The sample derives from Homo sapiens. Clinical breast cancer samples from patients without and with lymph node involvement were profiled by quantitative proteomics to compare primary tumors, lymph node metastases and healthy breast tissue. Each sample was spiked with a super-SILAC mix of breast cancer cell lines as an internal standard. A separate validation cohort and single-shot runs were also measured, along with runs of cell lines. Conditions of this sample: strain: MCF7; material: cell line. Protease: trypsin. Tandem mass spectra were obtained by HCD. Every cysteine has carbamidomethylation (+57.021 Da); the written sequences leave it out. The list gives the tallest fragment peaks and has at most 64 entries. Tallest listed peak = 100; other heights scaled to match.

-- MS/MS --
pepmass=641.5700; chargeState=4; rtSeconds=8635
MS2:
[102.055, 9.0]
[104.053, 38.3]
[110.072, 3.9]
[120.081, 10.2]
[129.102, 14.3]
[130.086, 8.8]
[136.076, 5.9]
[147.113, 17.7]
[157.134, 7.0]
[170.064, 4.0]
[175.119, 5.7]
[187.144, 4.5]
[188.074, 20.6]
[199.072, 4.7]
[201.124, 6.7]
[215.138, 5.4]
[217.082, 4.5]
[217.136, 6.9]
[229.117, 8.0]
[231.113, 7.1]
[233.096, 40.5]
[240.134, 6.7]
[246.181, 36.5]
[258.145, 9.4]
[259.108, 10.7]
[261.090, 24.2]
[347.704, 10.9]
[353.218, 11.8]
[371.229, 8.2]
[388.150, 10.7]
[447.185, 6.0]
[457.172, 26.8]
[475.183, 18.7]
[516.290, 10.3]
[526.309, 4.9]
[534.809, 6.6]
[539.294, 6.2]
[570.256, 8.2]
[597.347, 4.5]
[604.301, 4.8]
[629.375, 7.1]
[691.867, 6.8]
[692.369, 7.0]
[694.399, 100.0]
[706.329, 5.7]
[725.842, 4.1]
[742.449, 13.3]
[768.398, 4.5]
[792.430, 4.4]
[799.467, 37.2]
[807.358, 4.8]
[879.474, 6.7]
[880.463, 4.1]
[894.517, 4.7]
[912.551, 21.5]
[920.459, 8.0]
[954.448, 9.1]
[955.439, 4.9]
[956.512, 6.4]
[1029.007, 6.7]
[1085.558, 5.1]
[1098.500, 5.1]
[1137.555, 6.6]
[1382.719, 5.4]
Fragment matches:
233.096 → a2
104.053 → imm M
246.181 → y2
261.090 → b2
147.113 → y1
129.102 → y1-H2O
258.145 → y5^2
102.055 → imm E
130.086 → y1-NH3
692.369 → y13^2 M+1
691.867 → y13^2
956.512 → y9
1382.719 → y13
1085.558 → y10
110.072 → imm H
Suggested sequence: MEGGGAEVHAQLPSLEGDLRGPDVK selected as M+1 - strong, 85% / MEGGGAEVHAQ[Deamidated]LPSLEGDLRGPDVK - very weak, 5%
The 1 Da shift has two readings: isotope or deamidation.
Mods: none | Calculated monoisotopic mass: 2561.2544 Da | Explained intensity: 31% | Bonds covered: 7 of 24 | Protein match: Neuroblast differentiation-associated protein AHNAK (AHNAK, Q09666) | Location: 5248-5272 | Organism: Homo sapiens